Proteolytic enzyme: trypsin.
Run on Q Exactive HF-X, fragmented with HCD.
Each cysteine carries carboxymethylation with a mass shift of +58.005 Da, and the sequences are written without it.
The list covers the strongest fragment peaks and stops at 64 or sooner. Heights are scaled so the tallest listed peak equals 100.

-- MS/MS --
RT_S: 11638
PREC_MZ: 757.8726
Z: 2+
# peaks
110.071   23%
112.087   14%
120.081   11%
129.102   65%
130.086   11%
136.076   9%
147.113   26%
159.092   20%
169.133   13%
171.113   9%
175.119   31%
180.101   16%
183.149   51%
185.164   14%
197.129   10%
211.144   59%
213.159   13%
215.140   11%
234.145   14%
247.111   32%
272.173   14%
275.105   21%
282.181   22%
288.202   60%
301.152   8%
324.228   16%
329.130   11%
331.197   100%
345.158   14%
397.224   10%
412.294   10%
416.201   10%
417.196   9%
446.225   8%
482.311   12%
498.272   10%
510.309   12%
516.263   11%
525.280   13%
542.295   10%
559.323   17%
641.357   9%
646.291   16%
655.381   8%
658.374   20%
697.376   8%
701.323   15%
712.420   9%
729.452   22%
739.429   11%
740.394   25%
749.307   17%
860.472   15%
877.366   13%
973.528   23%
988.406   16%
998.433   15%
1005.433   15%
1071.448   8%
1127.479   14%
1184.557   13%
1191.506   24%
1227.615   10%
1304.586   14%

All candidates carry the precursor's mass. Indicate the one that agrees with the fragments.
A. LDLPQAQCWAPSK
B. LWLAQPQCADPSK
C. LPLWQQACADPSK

Option C: LPLWQQACADPSK. Matching the b and y ions to the spectrum gives 5 for A, 6 for B and 14 for C.

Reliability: 0.99
Fragment assignments: 129.102 y1-H2O, 130.086 y1-NH3, 147.113 y1, 159.092 imm W, 183.149 a2, 211.144 b2, 234.145 y2, 324.228 b3, 331.197 y3, 397.224 internal PLW, 446.225 y4, 482.311 a4, 510.309 b4, 525.280 internal PLWQ, 701.323 y12++, 749.307 y7, 877.366 y8, 988.406 y9-NH3, 1005.433 y9, 1184.557 b10, 1191.506 y10, 1304.586 y11